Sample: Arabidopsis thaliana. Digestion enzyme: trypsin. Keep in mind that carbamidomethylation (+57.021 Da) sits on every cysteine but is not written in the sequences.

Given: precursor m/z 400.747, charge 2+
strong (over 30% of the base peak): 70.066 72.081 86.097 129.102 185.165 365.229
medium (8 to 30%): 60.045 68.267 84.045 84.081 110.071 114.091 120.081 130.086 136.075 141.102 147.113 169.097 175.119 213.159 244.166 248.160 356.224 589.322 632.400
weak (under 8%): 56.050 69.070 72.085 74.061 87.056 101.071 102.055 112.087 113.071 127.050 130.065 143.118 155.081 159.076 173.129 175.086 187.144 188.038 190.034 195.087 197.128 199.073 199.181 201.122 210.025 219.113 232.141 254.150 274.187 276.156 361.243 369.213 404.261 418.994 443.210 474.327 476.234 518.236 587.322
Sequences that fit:
1. APGTIITK - very high, 99%
Calculated mass: 799.4804 Da; Intensity explained: 52%; Bond coverage: 6 of 7; Protein: Aspartokinase 1, chloroplastic (AK1, Q9LYU8); Protein positions: 375-382; Neutral mass: 799.479 Da; Order taken from the database: G3-T4
What each peak is:
70.066 → imm. P
74.061 → imm. T
84.081 → imm. K-NH3
86.097 → imm. L/I
129.102 → y1-H2O
130.086 → y1-NH3
141.102 → a2
147.113 → y1
155.081 → int(PG)
159.076 → int(GT)
169.097 → b2
248.160 → y2
356.224 → y7-H2O^2
361.243 → y3
365.229 → y7^2
369.213 → int(PGTI)
474.327 → y4
632.400 → y6